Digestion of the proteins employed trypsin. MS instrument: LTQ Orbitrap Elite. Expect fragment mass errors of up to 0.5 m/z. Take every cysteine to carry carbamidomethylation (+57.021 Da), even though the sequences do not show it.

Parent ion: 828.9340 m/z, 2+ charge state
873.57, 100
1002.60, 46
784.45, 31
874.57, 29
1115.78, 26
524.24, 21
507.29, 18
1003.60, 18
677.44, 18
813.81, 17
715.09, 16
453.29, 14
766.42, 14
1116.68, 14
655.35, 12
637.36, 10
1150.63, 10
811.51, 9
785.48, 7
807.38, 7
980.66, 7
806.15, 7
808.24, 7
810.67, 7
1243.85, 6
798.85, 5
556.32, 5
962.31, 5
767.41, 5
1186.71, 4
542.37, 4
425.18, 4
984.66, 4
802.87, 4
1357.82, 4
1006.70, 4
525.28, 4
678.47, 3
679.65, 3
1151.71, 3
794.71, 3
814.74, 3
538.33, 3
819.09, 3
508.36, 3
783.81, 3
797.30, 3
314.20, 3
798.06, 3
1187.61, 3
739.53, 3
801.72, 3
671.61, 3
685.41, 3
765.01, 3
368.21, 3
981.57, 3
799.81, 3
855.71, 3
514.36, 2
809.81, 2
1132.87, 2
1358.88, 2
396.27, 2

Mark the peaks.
{"507.29": "y4", "677.44": "y6 +GL", "873.57": "y8 +PV", "1002.60": "y9 +E", "1115.78": "y10 +L", "1186.71": "y11 +A", "1243.85": "y12 +G", "1357.82": "y14 +GG", "715.09": "y15^2 +A", "542.37": "b7", "655.35": "b8 +L", "784.45": "b9 +E", "980.66": "b11 +PV", "1150.63": "b13 +GL", "984.66": "y9-18", "396.27": "b5-18", "453.29": "b6-18", "524.24": "b7-18", "637.36": "b8-18", "766.42": "b9-18", "514.36": "a7", "508.36": "y4 M+1", "678.47": "y6 M+1", "767.41": "b9-18 M+1", "785.48": "b9 M+1", "874.57": "y8 M+1", "981.57": "b11 M+1", "1003.60": "y9 M+1", "1116.68": "y10 M+1", "1151.71": "b13 M+1", "1187.61": "y11 M+1", "1358.88": "y14 M+1"}

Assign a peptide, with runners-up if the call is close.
{"EVAGGGALEPVGLCISK": "firm"}

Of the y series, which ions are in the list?
y4, y6, y8, y9, y10, y11, y12, y14 and y15.

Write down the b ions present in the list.
b7, b8, b9, b11 and b13.

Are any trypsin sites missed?
Missed sites: 0.

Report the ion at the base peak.
mz=873.57; ion=y8; description=the last 8 residues (PVGLCISK), charge 1+